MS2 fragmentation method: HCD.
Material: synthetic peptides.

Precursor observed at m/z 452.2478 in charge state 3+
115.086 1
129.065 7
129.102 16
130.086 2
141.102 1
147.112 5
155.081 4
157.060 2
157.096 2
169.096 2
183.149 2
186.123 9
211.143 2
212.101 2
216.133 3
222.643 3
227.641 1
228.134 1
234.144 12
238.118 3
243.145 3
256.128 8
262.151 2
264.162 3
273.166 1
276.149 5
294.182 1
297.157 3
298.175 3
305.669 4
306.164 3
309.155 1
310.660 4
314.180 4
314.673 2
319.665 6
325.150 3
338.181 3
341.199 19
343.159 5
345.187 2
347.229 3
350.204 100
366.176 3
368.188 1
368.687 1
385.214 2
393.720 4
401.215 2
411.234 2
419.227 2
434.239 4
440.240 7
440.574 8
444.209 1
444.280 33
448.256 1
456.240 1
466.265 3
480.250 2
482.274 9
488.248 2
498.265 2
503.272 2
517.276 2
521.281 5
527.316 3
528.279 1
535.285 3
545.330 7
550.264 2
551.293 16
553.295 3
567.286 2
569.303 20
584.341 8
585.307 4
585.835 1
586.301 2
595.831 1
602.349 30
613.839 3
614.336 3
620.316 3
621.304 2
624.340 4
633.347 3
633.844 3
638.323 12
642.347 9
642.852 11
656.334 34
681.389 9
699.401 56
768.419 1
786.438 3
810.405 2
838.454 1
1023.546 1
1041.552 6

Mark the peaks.
147.112 y1 +K; 234.144 y2 +S; 347.229 y3 +L; 444.280 y4 +P; 222.643 y4 2+; 545.330 y5 +T; 273.166 y5 2+; 602.349 y6 +G; 699.401 y7 +P; 350.204 y7 2+; 786.438 y8 +S; 393.720 y8 2+; 1041.552 y11 +PAS; 521.281 y11 2+; 613.839 y13 2+ +GK; 642.347 y14 2+ +G; 129.065 b2 +AG; 314.180 b4 +GK; 411.234 b5 +P; 482.274 b6 +A; 569.303 b7 +S; 656.334 b8 +S; 810.405 b10 +PG; 129.102 y1-H2O; 130.086 y1-NH3; 216.133 y2-H2O; 527.316 y5-H2O; 264.162 y5-H2O 2+; 584.341 y6-H2O; 681.389 y7-H2O; 341.199 y7-H2O 2+; 768.419 y8-H2O; 1023.546 y11-H2O; 633.347 y14-H2O 2+; 297.157 b4-NH3; 551.293 b7-H2O; 276.149 b7-H2O 2+; 638.323 b8-H2O; 319.665 b8-H2O 2+; 368.188 b9-H2O 2+; 368.687 b9-NH3 2+; 141.102 internal PA-CO; 155.081 internal PG; 169.096 internal PA; 183.149 internal PL-CO; 186.123 internal GK; 211.143 internal PL; 238.118 internal PAS-H2O; 243.145 internal GGK; 256.128 internal PAS; 298.175 internal PLS; 343.159 internal PASS; 466.265 internal PGTPL; 553.295 internal PGTPLS; 614.336 y13 2+ 13C; 633.844 y14-H2O 2+ 13C; 642.852 y14 2+ 13C

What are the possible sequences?
AGGKPASSPGTPLSK (very high)

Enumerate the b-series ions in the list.
b2, b4, b5, b6, b7, b8 and b10.

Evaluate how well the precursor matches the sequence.
The calculated m/z comes out at 452.2490, for an error of -2.7 ppm.

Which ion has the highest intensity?
m/z: 350.204 | Ion: y7 2+ | Description: the last 7 residues (PGTPLSK), charge 2+